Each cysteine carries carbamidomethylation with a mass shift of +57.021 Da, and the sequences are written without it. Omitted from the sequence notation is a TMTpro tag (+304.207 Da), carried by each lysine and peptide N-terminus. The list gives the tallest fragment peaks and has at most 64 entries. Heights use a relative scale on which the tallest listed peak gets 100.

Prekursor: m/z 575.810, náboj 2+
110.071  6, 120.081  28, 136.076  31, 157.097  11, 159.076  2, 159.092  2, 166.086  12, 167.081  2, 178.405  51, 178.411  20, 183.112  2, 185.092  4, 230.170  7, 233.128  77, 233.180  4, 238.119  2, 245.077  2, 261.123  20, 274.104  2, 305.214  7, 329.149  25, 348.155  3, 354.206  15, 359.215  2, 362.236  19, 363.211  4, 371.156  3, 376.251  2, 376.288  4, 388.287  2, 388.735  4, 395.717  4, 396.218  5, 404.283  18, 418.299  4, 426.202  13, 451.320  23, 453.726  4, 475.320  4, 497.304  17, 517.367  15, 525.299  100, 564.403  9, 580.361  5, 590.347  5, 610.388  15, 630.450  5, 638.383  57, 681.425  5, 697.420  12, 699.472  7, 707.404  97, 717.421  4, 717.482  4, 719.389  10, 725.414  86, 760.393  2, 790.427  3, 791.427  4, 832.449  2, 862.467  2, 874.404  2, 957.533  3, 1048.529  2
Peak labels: 120.08 immonium F, 136.08 immonium Y, 157.10 internal SP-CO, 166.09 y_1, 167.08 internal SP-H2O, 185.09 internal SP, 233.13 internal PY-CO, 261.12 internal PY, 305.21 whole tag, 329.15 y_2, 348.16 internal SPY, 362.24 b_1, 426.20 y_3, 497.30 a_2, 525.30 b_2, 610.39 a_3, 638.38 b_3, 697.42 a_4, 707.40 b_4-H2O, 725.41 b_4
Rank 1: GYISPYF (prob. 98%)
Elemental formula: C51[13C]7H80N8[15N]2O14
Theoretical neutral mass: 1149.6031 Da
Cleavages seen: 6 of 6
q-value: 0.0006
Termini: one end was not made by the enzyme
Order taken from the database: none

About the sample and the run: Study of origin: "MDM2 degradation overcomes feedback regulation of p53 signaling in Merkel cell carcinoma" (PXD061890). The sample derives from Homo sapiens. Digestion: trypsin. The fragmentation method was HCD, and the measurements were made on Orbitrap Fusion Lumos.